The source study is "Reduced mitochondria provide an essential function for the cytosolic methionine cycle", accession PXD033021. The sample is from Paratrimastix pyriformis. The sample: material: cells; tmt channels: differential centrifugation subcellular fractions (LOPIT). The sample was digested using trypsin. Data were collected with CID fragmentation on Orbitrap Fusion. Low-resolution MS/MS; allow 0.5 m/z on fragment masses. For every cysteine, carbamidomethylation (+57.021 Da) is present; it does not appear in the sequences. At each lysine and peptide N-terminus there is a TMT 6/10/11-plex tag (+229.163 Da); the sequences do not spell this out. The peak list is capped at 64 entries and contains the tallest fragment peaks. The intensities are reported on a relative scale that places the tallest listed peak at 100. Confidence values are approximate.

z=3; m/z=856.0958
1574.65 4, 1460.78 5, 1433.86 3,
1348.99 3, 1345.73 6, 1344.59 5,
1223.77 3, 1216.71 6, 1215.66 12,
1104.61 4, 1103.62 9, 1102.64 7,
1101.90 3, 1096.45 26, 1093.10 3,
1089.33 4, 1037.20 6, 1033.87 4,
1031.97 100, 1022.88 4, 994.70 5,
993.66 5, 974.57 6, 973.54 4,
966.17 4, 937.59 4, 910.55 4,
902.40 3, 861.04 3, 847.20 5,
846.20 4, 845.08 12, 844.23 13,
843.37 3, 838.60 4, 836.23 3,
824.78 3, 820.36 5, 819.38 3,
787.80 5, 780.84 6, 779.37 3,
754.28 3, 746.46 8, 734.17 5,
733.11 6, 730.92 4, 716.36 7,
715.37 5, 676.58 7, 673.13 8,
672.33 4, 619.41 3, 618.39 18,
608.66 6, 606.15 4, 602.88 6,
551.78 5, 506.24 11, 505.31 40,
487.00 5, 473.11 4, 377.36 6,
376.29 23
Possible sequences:
  LQMLEEELEDDMDQLEK [0.99]
Mods: only the fixed ones
Formula: C103[13C]8H182N22[15N]2O40S2
Calculated monoisotopic mass: 2565.2596 Da
Share of listed intensity explained: 58%
Bond coverage: 10 of 16
Protein: Dynein regulatory complex subunit 2 (PAPYR_6326, A0ABQ8UK17)
Location: 133-149
Measured neutral mass: 2565.266 Da
Assignments:
- 376.29: y1
- 377.36: y1 iso1
- 505.31: y2
- 506.24: y2 iso1
- 618.39: y3
- 619.41: y3 iso1
- 673.13: b9++
- 715.37: b4
- 746.46: y4
- 973.54: b6
- 1031.97: b15++
- 1096.45: b16++
- 1102.64: b7
- 1103.62: y16-H2O++
- 1215.66: b8
- 1216.71: b8 iso1
- 1344.59: b9
- 1574.65: b11